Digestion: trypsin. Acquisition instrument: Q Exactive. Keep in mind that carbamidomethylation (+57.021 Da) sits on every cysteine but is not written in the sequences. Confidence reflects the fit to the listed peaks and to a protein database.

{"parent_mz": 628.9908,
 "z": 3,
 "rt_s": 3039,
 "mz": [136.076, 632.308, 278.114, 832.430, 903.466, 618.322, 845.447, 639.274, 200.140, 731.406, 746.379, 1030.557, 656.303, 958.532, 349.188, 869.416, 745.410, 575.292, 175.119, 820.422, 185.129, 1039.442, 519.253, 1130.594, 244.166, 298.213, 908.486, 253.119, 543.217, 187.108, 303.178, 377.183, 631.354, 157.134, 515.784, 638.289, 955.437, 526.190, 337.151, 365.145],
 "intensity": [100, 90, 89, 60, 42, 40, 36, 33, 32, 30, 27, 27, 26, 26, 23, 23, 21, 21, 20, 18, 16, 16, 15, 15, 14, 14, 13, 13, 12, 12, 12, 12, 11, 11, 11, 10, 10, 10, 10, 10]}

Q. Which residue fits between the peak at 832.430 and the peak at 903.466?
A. The gap equals 71.036 and corresponds to alanine (A), which has a residue mass of 71.037.

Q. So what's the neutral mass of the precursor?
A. 1883.951 Da, found by subtracting 1.00728 from the m/z and multiplying the difference by 3.

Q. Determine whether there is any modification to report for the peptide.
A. Nope.

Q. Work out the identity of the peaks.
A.
y1 +R 175.119
y3 +GA 303.178
y6 +GTN 575.292
y7 +G 632.308
y9 +SI 832.430
y10 +A 903.466
y12 +NI 1130.594
b6 543.217
b7 +I 656.303
b9 +VN 869.416
b6-NH3 526.190
b7-H2O 638.289
b7-NH3 639.274

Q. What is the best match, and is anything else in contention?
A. QADGGNIVNIASIGGTNGAR
Est. probability: 99%

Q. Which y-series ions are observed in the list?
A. y1, y3, y6, y7, y9, y10 and y12.

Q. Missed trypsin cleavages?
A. No missed cleavages.